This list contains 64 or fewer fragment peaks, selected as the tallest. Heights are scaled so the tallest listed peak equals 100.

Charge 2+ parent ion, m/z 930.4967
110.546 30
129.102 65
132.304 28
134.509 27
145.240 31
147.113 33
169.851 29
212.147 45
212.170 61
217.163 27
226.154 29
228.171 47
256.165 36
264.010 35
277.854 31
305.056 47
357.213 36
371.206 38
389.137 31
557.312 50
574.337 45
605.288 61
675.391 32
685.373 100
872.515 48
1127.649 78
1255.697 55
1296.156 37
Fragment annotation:
| m/z | ion |
|---|---|
| 147.113 | y1 |
| 1127.649 | y9 |
| 1255.697 | y10 |
| 226.154 | b2 |
| 605.288 | b5 |
| 129.102 | y1-H2O |
| 228.171 | y2-H2O |
| 357.213 | y3-H2O |
| 371.206 | b3-H2O |
Putative peptide: KPYTDQPEIKREEVK 0.90
Formula: C82H134N22O27 | Calculated monoisotopic mass: 1858.9789 Da | Error: -0.0 ppm | Share of listed intensity explained: 36% | Cleavages seen: 4 of 14 | Protein match: Uncharacterized zinc protease YmfH (ymfH, O31766) | Residues whose order the peaks leave open: K1-P2, Y3-D5, P7-V14

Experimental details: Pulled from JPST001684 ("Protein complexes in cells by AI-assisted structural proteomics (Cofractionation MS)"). The sample comes from Bacillus subtilis subsp. subtilis str. 168. Sample conditions: strain: 168. The protease used was trypsin. Instrument: Q Exactive.